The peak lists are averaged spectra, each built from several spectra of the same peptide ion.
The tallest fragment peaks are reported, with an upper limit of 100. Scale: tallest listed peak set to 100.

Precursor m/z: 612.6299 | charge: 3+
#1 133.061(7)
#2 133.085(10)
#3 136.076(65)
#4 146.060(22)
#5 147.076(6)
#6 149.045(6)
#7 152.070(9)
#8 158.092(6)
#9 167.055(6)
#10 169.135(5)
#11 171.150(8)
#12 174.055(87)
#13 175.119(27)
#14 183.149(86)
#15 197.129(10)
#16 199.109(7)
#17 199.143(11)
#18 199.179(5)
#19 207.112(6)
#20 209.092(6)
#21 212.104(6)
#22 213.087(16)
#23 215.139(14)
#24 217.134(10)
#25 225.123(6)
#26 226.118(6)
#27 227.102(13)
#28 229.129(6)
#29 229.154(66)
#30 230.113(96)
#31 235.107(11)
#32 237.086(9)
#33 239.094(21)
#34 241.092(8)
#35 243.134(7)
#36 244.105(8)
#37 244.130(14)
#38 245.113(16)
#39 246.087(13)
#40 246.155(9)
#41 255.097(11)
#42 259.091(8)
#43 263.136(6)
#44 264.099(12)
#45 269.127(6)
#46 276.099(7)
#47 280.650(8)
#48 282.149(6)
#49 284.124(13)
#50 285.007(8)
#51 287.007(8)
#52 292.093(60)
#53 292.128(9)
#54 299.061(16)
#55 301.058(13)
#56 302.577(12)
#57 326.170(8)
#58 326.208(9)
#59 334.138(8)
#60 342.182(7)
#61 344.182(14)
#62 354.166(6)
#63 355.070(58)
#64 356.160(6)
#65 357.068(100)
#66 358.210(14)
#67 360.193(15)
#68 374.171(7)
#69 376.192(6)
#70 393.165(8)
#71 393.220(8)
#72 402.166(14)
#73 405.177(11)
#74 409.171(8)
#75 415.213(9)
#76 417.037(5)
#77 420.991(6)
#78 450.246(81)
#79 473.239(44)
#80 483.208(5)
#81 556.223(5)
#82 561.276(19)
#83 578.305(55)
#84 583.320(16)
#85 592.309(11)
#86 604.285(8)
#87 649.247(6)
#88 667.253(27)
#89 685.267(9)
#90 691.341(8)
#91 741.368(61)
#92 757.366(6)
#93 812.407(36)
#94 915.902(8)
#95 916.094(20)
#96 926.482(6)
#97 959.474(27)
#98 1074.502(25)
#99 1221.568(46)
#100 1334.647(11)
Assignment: GW[+47.9847]LPLFDFAYQGFAR
Certainty: very strong
PTMs: trioxidation on W2
Protein: Aspartate aminotransferase (aspC, P00509)
Species: Escherichia coli
Order not fixed by the main ion series: G1-W2
Labelled peaks:
imm. Y 136.076
y1-NH3 158.092
y1 175.119
y2-NH3 229.129
y2 246.155
a2 264.099
b2 292.093
int. DFA 334.138
int. PLF 358.210
int. LFD 376.192
y3 393.220
b3 405.177
y4 450.246
int. PLFD 473.239
y5-NH3 561.276
y5 578.305
int. PLFDFA 691.341
y6 741.368
y7 812.407
y8 959.474
y9 1074.502
y10 1221.568
y11 1334.647

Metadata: Species of origin: Escherichia coli. Fragmentation mode: HCD.